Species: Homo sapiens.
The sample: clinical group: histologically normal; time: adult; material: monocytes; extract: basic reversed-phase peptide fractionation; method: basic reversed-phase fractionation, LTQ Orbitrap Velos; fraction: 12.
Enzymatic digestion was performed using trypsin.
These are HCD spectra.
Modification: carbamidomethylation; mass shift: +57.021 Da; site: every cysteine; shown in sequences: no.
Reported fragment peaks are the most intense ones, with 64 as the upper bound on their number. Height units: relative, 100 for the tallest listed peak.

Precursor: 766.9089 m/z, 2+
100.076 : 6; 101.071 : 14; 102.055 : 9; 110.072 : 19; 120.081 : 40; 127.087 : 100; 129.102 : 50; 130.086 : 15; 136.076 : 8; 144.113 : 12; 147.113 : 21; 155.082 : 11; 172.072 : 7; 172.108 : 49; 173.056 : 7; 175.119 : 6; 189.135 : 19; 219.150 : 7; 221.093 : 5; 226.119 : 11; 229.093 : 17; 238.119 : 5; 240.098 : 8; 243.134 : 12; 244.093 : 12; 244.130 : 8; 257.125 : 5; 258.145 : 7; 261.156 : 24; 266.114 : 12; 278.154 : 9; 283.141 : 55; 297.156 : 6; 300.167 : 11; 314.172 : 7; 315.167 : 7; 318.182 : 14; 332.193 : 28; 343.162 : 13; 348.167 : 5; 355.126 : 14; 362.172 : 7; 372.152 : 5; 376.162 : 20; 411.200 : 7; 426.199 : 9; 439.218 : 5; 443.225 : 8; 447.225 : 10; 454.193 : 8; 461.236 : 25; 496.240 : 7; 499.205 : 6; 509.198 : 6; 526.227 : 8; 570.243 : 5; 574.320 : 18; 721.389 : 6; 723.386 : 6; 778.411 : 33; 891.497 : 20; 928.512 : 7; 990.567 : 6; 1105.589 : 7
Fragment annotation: y1+ +K at 147.113; y2+ +N at 261.156; y3+ +A at 332.193; y4+ +E at 461.236; y5+ +L at 574.320; y6+ +F at 721.389; y7+ +G at 778.411; y8+ +L at 891.497; y9+ +V at 990.567; y10+ +D at 1105.589; b1+ +[Carbamyl]-K at 172.108; b2+ +Q at 300.167; y1-H2O+ at 129.102; y1-NH3+ at 130.086; y2-NH3+ at 244.130; y3-NH3+ at 315.167; y4-H2O+ at 443.225; b2-NH3+ at 283.141; b3-NH3+ at 411.200; b4-NH3+ at 526.227; a1+ at 144.113; int LE at 243.134; int QD at 244.093; int QQ at 257.125; int LEA at 314.172; int LGF at 318.182; int QDV at 343.162; int QQD at 372.152; int GFLE at 447.225; imm Q at 101.071; imm E at 102.055; imm F at 120.081
Top hit: [Carbamyl]-KQQDVLGFLEANK
Assignment confidence: 99%
Molecular formula: C67H109N19O22; Error: +2.5 ppm; Cleavages seen: 12 of 12; Protein's organism: Homo sapiens; Precursor neutral mass: 1531.803 Da